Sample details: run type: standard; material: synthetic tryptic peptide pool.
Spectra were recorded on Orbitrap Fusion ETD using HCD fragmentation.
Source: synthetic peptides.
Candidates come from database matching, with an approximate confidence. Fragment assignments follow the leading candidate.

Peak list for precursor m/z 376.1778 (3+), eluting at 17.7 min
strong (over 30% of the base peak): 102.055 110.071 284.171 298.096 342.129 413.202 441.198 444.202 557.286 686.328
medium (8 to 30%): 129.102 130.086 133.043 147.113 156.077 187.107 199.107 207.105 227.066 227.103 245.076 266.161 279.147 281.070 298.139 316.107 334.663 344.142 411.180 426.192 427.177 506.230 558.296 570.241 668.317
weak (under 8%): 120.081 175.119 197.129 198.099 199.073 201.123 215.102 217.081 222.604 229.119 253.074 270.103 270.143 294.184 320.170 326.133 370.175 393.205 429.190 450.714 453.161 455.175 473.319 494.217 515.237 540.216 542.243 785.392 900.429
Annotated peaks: {"342.129": "b_3", "444.202": "y_3", "102.055": "Imm-E", "284.171": "y_2", "298.096": "int(C[Carbamidomethyl]H)", "441.198": "b_4", "557.286": "y_4", "110.071": "Imm-H", "413.202": "a_4", "686.328": "y_5", "668.317": "y_5-H2O", "187.107": "int(DV-CO)", "129.102": "y_1-H2O", "199.107": "a_2", "227.103": "b_2", "266.161": "y_2-H2O", "334.663": "y_5-H2O 2+", "245.076": "int(ED)", "147.113": "y_1", "570.241": "b_5", "130.086": "y_1-NH3", "426.192": "y_3-H2O", "506.230": "y_8-H2O 2+", "279.147": "y_4 2+", "411.180": "int(LC[Carbamidomethyl]H)", "558.296": "y_4 M+1", "227.066": "int(ED-H2O)", "427.177": "y_3-NH3", "133.043": "Imm-C(cam)", "344.142": "int(EDV)", "540.216": "int(ELC[Carbamidomethyl]H)", "542.243": "a_5", "215.102": "int(DV)", "785.392": "y_6", "326.133": "int(EDV-H2O)", "270.103": "int(C[Carbamidomethyl]H-CO)", "217.081": "int(ED-CO)", "450.714": "y_7 2+", "229.119": "int(VE)", "393.205": "y_6 2+", "201.123": "int(VE-CO)", "900.429": "y_7", "222.604": "y_3 2+", "370.175": "precursor-H2O 3+", "515.237": "y_8 2+"}
Match: PEDVELC[Carbamidomethyl]HK - 0.99
Calculated monoisotopic mass: 1125.5125 Da
Error: -0.8 ppm
Cleavages seen: 8 of 8
Specificity: one end was not made by the enzyme
Stretches of unproven order: none